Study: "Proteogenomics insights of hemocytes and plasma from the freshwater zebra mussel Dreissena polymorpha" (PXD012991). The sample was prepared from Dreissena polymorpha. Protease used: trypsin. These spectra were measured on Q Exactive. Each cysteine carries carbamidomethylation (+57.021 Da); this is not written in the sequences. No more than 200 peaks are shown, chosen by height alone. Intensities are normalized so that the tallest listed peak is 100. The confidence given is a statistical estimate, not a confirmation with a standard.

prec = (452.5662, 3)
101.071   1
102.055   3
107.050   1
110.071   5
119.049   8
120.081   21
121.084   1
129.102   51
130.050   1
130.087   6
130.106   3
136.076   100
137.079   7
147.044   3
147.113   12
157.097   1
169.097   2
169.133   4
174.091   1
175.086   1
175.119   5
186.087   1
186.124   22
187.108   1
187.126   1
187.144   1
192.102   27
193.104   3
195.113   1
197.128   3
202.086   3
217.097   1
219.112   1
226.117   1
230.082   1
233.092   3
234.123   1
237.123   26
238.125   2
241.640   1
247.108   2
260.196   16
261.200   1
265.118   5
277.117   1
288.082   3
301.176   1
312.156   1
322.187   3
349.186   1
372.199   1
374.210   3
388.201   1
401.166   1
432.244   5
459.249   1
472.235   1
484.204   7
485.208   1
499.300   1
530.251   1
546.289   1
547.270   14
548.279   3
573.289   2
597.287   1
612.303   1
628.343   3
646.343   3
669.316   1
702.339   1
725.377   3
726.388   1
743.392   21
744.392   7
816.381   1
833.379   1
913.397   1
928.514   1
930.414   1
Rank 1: YTYGKPVN[Deamidated]GDLK, 99%
Intensity explained: 73%
Backbone bonds with an ion: 8 of 11
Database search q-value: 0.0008
Protein match: Alpha-2-macroglobulin (DPMN_107739, A0A9D4K7I7)
Position in protein: 272-283
Species: Dreissena polymorpha
Peak identities: 129.102 [y1-H2O]; 130.087 [y1-NH3]; 130.106 [y1-H2O 13C]; 136.076 [imm(Y)]; 137.079 [imm(Y) 13C]; 147.113 [y1]; 169.133 [int. PV-CO]; 186.124 [int. GK]; 187.126 [int. GK 13C]; 197.128 [int. PV]; 237.123 [a2]; 238.125 [a2 13C]; 247.108 [b2-H2O]; 260.196 [y2]; 261.200 [y2 13C]; 265.118 [b2]; 288.082 [int. N[Deamidated]GD]; 312.156 [int. PVN[Deamidated]]; 349.186 [int. YGK]; 372.199 [y7^2]; 401.166 [int. N[Deamidated]GDL]; 432.244 [y4]; 484.204 [int. PVN[Deamidated]GD]; 485.208 [int. PVN[Deamidated]GD 13C]; 546.289 [y10^2]; 547.270 [y5]; 597.287 [int. PVN[Deamidated]GDL]; 646.343 [y6]; 725.377 [y7-H2O]; 743.392 [y7]; 744.392 [y7 13C]; 928.514 [y9]